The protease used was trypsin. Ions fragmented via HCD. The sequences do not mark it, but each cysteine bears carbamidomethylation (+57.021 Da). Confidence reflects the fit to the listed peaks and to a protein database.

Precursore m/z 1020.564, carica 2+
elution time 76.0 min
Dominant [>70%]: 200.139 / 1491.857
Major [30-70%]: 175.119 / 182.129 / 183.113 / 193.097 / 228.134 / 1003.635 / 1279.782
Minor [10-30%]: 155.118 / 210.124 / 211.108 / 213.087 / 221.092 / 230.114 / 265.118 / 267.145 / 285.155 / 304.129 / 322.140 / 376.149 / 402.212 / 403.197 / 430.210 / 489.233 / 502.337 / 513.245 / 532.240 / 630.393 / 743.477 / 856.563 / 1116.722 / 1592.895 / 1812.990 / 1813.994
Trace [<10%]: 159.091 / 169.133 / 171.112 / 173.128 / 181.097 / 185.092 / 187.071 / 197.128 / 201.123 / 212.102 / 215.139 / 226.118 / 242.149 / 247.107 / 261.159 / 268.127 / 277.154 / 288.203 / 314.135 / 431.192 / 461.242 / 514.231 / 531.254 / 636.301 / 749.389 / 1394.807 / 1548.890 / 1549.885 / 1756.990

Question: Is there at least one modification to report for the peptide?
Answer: No, there is none to report.

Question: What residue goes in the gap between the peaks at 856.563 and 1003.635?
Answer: The gap comes to 147.072. The residue that fits is phenylalanine (F), residue mass 147.068.

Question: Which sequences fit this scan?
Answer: QVGYTPDYLFLLQTILR
Match probability: 0.99

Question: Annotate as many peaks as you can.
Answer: 175.119 [y1]; 288.203 [y2]; 502.337 [y4]; 630.393 [y5]; 743.477 [y6]; 856.563 [y7]; 1003.635 [y8]; 1116.722 [y9]; 1279.782 [y10]; 1394.807 [y11]; 1491.857 [y12]; 1592.895 [y13]; 1812.990 [y15]; 228.134 [b2]; 285.155 [b3]; 210.124 [b2-H2O]; 211.108 [b2-NH3]; 267.145 [b3-H2O]; 268.127 [b3-NH3]; 430.210 [b4-H2O]; 431.192 [b4-NH3]; 531.254 [b5-H2O]; 532.240 [b5-NH3]; 200.139 [a2]; 185.092 [int. PD-CO]; 193.097 [int. GY-CO]; 197.128 [int. TI-H2O]; 212.102 [int. QT-H2O]; 213.087 [int. PD]; 215.139 [int. TI]; 221.092 [int. GY]; 230.114 [int. QT]; 242.149 [int. LQ]; 247.107 [int. YT-H2O]; 261.159 [int. LF]; 265.118 [int. YT]; 277.154 [int. YL]; 304.129 [int. GYT-H2O]; 314.135 [int. TPD]; 322.140 [int. GYT]; 376.149 [int. PDY]; 489.233 [int. PDYL]; 636.301 [int. PDYLF]; 749.389 [int. PDYLFL]; 1813.994 [y15 13C]